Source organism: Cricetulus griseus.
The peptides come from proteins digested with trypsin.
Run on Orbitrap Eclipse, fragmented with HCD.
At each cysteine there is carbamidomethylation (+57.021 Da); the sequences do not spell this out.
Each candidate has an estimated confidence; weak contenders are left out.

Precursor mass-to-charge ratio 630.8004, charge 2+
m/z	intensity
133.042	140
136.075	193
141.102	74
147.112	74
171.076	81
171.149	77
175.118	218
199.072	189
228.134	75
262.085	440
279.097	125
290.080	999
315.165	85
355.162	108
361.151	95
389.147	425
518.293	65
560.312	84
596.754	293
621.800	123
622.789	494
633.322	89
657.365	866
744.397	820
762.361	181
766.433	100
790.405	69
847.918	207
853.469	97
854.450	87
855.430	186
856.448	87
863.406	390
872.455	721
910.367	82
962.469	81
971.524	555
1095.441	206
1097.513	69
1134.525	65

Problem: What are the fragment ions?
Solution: 175.118: y1 +R, 560.312: y5, 657.365: y6 +P, 744.397: y7 +S, 872.455: y8 +Q, 971.524: y9 +V, 290.080: b2 +CE, 389.147: b3 +V, 854.450: y8-H2O, 855.430: y8-NH3, 133.042: a1, 262.085: a2, 361.151: a3, 621.800: precursor-H2O²⁺, 228.134: internal-VQ, 315.165: internal-VQS

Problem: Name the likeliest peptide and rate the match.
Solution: CEVQSPGQSLR
Assignment confidence: firm
Apparently also in the isolation window: QGDVTEDETIR, charge 2, m/z 631.79; its peaks: 518.293: y4, 633.322: y5, 762.361: y6, 863.406: y7, 962.469: y8, 1134.525: y10